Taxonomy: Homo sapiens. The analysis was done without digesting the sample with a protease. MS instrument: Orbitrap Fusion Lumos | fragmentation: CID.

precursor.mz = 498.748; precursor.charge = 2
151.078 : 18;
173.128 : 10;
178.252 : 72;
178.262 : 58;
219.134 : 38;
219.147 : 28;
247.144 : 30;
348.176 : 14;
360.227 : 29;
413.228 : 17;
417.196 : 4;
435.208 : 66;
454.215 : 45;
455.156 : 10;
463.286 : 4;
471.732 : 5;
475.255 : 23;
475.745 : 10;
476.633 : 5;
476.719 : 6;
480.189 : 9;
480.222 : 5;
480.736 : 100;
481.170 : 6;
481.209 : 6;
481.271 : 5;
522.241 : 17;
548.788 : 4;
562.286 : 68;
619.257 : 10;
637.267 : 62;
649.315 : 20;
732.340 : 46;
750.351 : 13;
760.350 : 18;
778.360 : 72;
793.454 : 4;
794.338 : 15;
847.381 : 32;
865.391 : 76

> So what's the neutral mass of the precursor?
Using (m/z − 1.00728) × 2, the mass is 995.481 Da.

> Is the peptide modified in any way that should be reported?
No, none.

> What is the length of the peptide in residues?
Its length is 9 residues.

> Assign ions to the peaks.
y2 at 219.134, a2 at 219.147, b2 at 247.144, y3 at 348.176, b3 at 360.227, y4-18 at 417.196, y4 at 435.208, b4 at 475.255, y5 at 522.241, b5 at 562.286, y6-18 at 619.257, y6 at 637.267, b6 at 649.315, y7-18 at 732.340, y7 at 750.351, b7-18 at 760.350, b7 at 778.360, b8-18 at 847.381, b8 at 865.391

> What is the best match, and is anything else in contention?
FVIDSSESI
Est. probability: 90%
Alternative assignments: FVLDSSESI, 5%

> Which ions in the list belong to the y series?
y2, y3, y4, y5, y6 and y7.